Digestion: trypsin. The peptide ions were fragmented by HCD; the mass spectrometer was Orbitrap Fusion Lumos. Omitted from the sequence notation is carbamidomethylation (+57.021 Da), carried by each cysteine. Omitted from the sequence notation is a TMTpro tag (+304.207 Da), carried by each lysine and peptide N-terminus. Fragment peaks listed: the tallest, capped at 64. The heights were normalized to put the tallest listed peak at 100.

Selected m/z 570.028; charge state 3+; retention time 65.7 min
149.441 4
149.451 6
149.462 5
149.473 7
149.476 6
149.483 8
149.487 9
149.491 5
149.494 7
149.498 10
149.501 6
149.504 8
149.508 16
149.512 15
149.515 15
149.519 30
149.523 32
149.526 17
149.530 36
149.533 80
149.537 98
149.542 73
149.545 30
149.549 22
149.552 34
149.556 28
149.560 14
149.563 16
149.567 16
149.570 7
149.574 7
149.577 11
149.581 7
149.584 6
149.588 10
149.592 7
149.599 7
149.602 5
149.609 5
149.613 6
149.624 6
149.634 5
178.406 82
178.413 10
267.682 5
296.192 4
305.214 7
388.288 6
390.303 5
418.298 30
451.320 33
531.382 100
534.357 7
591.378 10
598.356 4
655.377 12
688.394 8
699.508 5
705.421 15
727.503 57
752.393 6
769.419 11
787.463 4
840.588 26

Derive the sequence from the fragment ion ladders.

The 3+ precursor ion, m/z 570.028, has neutral mass 1707.062 Da.

y series, read from the C-terminus, beginning at water plus a proton (19.018):
y1 451.320: +432.302 = K(+304.21)
y2 598.356: +147.036 = M(+15.99)
y3 655.377: +57.021 = G
y4 769.419: +114.042 = N
How far from the last y ion to MH+? 938.65 = a gap, left open

The b series is read from the N-terminus and starts from a proton (1.007):
b1 418.298: +417.291 = L/I with the terminal +304.21
b2 531.382: +113.084 = L/I
b4 727.503: +196.121 = a gap, perhaps P + V
b5 840.588: +113.085 = L/I

From b 840.588, y 769.419 and the neutral mass: 99.07 = V

From these steps alone: LL(196.121 Da)LVNGM[+15.9949]K. I and L are not distinguished.

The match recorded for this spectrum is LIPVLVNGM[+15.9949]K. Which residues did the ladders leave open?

196.121 = PV (calculated 196.121)
Peptide mass: 1707.061 Da (calculated).

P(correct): 0.99
Peak annotations: tag ion = 305.214, a1 = 390.303, b1 = 418.298, y1 = 451.320, b2 = 531.382, y2-CH4SO = 534.357, y3-CH4SO = 591.378, y2 = 598.356, y3 = 655.377, a4 = 699.508, y4-CH4SO = 705.421, b4 = 727.503, y4-NH3 = 752.393, y4 = 769.419, b5 = 840.588